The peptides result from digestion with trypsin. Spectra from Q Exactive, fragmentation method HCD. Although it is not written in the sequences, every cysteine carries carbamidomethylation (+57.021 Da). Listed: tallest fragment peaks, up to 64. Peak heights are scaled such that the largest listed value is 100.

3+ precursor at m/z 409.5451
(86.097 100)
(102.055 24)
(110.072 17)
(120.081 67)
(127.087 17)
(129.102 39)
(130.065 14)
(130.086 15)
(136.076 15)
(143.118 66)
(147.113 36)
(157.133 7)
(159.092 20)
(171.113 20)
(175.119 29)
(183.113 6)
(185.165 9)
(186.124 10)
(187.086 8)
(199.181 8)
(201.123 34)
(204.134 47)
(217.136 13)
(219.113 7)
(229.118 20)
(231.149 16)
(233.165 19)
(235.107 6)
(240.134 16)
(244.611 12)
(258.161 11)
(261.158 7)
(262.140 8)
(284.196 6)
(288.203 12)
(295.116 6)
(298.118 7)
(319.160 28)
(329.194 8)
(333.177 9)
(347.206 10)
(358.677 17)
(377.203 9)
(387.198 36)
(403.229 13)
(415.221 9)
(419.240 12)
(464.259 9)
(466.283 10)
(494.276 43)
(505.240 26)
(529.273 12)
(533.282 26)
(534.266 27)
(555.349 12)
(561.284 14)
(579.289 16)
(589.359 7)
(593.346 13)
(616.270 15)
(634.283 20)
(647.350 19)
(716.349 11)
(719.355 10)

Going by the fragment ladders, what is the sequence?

Precursor m/z 409.5451 at 3+ works out to 1225.613 Da neutral mass.

y series, read from the C-terminus, beginning at water plus a proton (19.018):
y1 147.113: +128.095 = K
y2 204.134: +57.021 = G
y3 319.160: +115.026 = D
y4 505.240: +186.080 = W
y5 634.283: +129.043 = E
Going from the last y ion to the whole peptide (MH+): 592.34 = a gap of unknown composition

The b series is read from the N-terminus and starts from a proton (1.007):
b ion 347.206: +346.199 = a gap of unknown composition
b ion 494.276: +147.070 = F
b ion 593.346: +99.070 = V

Partial sequence: [346.199 Da]FVEWDGK.

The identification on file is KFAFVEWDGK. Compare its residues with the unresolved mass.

Gap 346.199 -> KFA (346.200)
Its calculated mass is 1225.613 Da, and the precursor gives 1225.613.

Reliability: firm
Interpreted peaks:
  147.113 y1
  204.134 y2
  319.160 y3
  505.240 y4
  634.283 y5
  347.206 b3
  494.276 b4
  593.346 b5
  129.102 y1-H2O
  130.086 y1-NH3
  186.124 y2-H2O
  244.611 y4-NH3^2+
  616.270 y5-H2O
  258.161 b2-H2O
  329.194 b3-H2O
  466.283 a4
  102.055 E immonium
  120.081 F immonium
  159.092 W immonium